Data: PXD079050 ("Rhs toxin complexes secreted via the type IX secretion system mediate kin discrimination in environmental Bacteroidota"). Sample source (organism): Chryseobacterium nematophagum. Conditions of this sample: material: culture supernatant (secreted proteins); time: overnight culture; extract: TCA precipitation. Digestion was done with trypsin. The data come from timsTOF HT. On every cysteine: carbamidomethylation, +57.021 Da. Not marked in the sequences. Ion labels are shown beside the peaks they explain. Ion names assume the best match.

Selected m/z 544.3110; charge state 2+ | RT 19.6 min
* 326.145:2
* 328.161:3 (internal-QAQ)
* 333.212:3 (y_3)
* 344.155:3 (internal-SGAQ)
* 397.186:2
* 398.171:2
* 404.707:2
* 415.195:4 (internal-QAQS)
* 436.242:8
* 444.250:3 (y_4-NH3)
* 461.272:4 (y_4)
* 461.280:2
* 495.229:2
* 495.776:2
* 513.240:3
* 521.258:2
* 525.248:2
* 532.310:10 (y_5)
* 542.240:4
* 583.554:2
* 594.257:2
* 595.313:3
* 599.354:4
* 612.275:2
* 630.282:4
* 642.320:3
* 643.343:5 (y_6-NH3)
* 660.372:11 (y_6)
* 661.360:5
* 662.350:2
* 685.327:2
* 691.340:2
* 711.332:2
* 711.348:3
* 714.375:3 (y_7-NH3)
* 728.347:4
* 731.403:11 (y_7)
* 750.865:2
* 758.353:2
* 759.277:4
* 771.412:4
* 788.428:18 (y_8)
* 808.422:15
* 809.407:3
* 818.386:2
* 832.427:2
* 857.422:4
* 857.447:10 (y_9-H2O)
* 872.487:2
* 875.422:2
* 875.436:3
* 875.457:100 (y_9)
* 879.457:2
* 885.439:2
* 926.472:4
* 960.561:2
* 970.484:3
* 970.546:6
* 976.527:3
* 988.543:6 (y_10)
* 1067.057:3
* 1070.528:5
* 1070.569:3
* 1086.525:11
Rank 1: VISGAQAQSVK
Estimated confidence: 99%
Modified residues: none
Explained intensity: 54%
Measured neutral mass: 1086.607 Da
Stretches of unproven order: S9-K11